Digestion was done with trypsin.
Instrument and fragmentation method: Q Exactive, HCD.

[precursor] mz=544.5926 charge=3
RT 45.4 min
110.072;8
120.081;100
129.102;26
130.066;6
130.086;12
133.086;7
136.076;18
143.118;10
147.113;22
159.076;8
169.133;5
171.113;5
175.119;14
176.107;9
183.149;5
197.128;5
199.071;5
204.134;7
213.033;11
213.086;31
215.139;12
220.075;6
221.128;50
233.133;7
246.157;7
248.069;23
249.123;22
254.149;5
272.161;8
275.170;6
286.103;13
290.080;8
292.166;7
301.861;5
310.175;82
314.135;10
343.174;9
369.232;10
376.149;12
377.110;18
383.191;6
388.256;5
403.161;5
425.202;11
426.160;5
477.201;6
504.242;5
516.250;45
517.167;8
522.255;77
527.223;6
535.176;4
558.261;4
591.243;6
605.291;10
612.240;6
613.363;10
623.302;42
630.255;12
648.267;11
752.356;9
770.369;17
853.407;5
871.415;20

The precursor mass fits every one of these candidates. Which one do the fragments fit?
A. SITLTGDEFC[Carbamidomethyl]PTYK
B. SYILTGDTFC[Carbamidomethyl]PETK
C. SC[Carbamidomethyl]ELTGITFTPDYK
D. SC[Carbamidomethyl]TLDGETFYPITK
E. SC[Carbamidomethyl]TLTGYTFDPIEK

C fits best.

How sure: almost certain, 99%
Identified fragments:
mz,ion
120.081,immonium F
129.102,y1-H2O
130.086,y1-NH3
136.076,immonium Y
143.118,internal GI-CO
147.113,y1
159.076,internal TG
171.113,internal GI
197.128,internal LT-H2O
213.086,internal PD
215.139,internal LT
220.075,a2
221.128,internal TF-CO
248.069,b2
249.123,internal TF
254.149,internal LTG-H2O
272.161,internal LTG
290.080,internal C[Carbamidomethyl]E
292.166,y2-H2O
310.175,y2
314.135,internal TPD
376.149,internal PDY
377.110,b3
403.161,internal C[Carbamidomethyl]EL
425.202,y3
504.242,y4-H2O
522.255,y4
591.243,b5
605.291,y5-H2O
623.302,y5
630.255,b6-H2O
648.267,b6
752.356,y6-H2O
770.369,y6
853.407,y7-H2O
871.415,y7